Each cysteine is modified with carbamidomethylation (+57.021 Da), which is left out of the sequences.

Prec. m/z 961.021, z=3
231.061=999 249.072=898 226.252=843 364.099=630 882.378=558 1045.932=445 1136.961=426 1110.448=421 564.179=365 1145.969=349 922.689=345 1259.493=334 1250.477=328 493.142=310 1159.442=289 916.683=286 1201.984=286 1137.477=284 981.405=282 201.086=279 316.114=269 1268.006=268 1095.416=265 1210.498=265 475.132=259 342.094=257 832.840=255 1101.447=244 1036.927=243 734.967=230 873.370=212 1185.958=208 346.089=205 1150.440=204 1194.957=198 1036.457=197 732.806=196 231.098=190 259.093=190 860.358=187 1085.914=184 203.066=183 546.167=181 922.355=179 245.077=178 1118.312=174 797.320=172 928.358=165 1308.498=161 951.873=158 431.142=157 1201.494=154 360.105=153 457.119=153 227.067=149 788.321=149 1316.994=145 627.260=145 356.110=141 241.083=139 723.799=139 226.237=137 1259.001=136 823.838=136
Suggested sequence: EEDDSDKSKS[+79.9663]EVDEAVSEEEAEDDD - very weak, 25% or EEDDSDKS[+79.9663]KSEVDEAVSEEEAEDDD - very weak, 25% or EEDDS[+79.9663]DKSKSEVDEAVSEEEAEDDD - very weak, 20% or EEDDSDKSKSEVDEAVS[+79.9663]EEEAEDDD - very weak, 20%
Too few site-determining ions to place the modification firmly.
Identified fragments, assuming the first: 201.09 EA internal; 203.07 DS internal; 227.07 ED-H2O internal; 231.06 y2-H2O+; 231.10 a2+; 241.08 b2-H2O+; 245.08 ED internal; 249.07 y2+; 259.09 b2+; 316.11 DEA internal; 342.09 EDD-H2O internal; 346.09 y3-H2O+; 356.11 b3-H2O+; 360.11 EDD internal; 364.10 y3+; 431.14 AEDD internal; 475.13 y4-H2O+; 493.14 y4+; 546.17 y5-H2O+; 564.18 y5+; 723.80 b13-H3PO4++; 788.32 b14-H3PO4++; 823.84 b15-H3PO4++; 873.37 b16-H3PO4++; 922.36 b16++; 928.36 p-H3PO4+++; 981.41 b18-H3PO4++; 1045.93 b19-H3PO4++; 1085.91 b19-H2O++; 1110.45 b20-H3PO4++; 1145.97 b21-H3PO4++; 1150.44 b20-H2O++; 1159.44 b20++; 1185.96 b21-H2O++; 1194.96 b21++; 1210.50 b22-H3PO4++; 1250.48 b22-H2O++; 1268.01 b23-H3PO4++; 1316.99 b23++

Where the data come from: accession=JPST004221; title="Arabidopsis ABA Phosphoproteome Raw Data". This sample is of Arabidopsis thaliana origin. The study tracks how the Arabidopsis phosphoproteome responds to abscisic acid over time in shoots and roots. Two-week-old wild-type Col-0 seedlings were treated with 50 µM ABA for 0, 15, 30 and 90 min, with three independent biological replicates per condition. Sample conditions: strain: Col-0; genotype: wild type; material: shoot; treatment: abscisic acid (ABA); dose: 50 µM; time: 90 min; extract: phosphopeptide enrichment (HAMMOC). Cleaved with trypsin. Which instrument and fragmentation? Q Exactive and HCD.